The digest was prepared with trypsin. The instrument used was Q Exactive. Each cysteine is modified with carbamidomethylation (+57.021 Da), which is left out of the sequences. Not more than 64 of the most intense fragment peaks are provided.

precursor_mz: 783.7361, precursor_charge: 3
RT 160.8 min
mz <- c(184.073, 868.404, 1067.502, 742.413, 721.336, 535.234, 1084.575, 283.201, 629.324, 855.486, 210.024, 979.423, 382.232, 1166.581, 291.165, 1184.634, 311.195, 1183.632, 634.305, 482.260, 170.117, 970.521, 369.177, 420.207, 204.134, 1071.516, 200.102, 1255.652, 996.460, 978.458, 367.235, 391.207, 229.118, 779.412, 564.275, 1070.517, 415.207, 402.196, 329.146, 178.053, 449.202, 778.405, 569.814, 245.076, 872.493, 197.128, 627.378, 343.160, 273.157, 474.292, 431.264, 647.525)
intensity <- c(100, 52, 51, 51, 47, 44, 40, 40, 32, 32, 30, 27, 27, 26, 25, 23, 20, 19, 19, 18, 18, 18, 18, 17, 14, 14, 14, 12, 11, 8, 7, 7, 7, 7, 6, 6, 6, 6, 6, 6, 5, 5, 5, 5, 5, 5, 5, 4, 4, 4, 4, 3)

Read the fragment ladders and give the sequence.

Taking the precursor at m/z 783.7361 with its charge of 3+, we get a neutral mass of 2348.186 Da.

y ladder, starting at 19.018 for water plus a proton, read from the C-terminus:
y2 204.134: +185.116 = a gap that fits G + K (order open)
y3 291.165: +87.031 = S
y4 420.207: +129.042 = E
y5 535.234: +115.027 = D
y6 634.305: +99.071 = V
y7 721.336: +87.031 = S
y8 868.404: +147.068 = F
y9 996.460: +128.056 = Q
y10 1067.502: +71.042 = A
The gap from the last y ion to the whole peptide (MH+) is 1281.69, which corresponds to an unread stretch

b ladder from the N-terminus, baseline proton = 1.007:
b? 369.177: +368.170 = an unread stretch
b? 482.260: +113.083 = L/I
b? 629.324: +147.064 = F
b? 742.413: +113.089 = L/I
b? 855.486: +113.073 = L/I
b? 970.521: +115.035 = D
b? 1084.575: +114.054 = N
b? 1183.632: +99.057 = V

From b 1183.632, y 1067.502 and the neutral mass: 99.07 = V

From these steps alone: (368.170 Da)LFLLDNVVAQFSVDES(185.116 Da). Each L may be isoleucine.

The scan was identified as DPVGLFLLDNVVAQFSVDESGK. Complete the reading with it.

DPVG weighs 368.170, for the gap of 368.170.
GK weighs 185.116, for the gap of 185.116.
Total: 2348.190 Da calculated, 2348.186 Da from the precursor.

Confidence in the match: confident
Interpreted peaks: y(2) = 204.134 | y(3) = 291.165 | y(4) = 420.207 | y(5) = 535.234 | y(6) = 634.305 | y(7) = 721.336 | y(8) = 868.404 | y(9) = 996.460 | y(10) = 1067.502 | b(4) = 369.177 | b(5) = 482.260 | b(6) = 629.324 | b(7) = 742.413 | b(8) = 855.486 | b(9) = 970.521 | b(10) = 1084.575 | b(11) = 1183.632 | y(3)-H2O = 273.157 | y(4)-H2O = 402.196 | y(9)-H2O = 978.458 | y(9)-NH3 = 979.423 | internal PV = 197.128 | internal AQ = 200.102 | internal LD = 229.118 | internal DE = 245.076 | internal DNV = 329.146 | internal LDN = 343.160 | internal PVGL = 367.235 | internal GLFL = 431.264 | internal FSVD = 449.202 | b(11)+i = 1184.634